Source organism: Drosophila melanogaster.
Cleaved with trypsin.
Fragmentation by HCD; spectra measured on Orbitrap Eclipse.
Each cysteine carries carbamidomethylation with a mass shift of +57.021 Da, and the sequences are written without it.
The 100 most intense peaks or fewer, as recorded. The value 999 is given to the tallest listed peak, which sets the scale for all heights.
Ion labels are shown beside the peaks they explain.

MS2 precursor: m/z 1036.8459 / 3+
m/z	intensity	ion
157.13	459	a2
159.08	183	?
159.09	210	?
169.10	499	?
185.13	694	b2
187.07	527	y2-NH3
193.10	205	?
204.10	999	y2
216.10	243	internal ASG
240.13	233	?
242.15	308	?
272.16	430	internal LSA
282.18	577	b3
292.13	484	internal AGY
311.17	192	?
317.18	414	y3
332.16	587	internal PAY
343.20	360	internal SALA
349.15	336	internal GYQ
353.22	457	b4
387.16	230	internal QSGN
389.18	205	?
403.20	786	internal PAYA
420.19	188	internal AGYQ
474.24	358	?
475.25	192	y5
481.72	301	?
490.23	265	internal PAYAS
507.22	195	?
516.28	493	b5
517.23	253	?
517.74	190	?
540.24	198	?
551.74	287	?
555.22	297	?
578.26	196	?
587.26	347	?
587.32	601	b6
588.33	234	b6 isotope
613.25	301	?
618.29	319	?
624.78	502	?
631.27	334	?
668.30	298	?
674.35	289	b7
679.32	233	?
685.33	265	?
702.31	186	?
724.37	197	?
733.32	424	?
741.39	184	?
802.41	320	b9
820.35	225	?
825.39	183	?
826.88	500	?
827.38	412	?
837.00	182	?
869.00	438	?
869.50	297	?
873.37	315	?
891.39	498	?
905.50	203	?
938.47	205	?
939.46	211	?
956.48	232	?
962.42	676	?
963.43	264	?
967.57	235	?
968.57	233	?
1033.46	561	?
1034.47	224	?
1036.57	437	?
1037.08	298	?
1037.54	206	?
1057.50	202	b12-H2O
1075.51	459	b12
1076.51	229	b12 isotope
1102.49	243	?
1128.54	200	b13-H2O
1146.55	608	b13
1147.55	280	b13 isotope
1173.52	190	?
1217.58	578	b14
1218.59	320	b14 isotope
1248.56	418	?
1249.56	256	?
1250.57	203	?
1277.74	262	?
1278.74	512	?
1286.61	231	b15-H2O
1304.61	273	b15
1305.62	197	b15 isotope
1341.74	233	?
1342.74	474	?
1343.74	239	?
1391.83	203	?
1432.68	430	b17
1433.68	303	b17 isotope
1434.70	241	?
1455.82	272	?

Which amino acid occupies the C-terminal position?
Asparagine (N)

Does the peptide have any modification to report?
None to report.

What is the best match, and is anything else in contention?
1. ALPAYASGADSAAASAGYQLLQSGNQGLSALAN (very strong)

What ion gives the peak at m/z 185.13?
Assignment for m/z 185.13: b2, i.e. the first 2 residues (AL), charge 1+.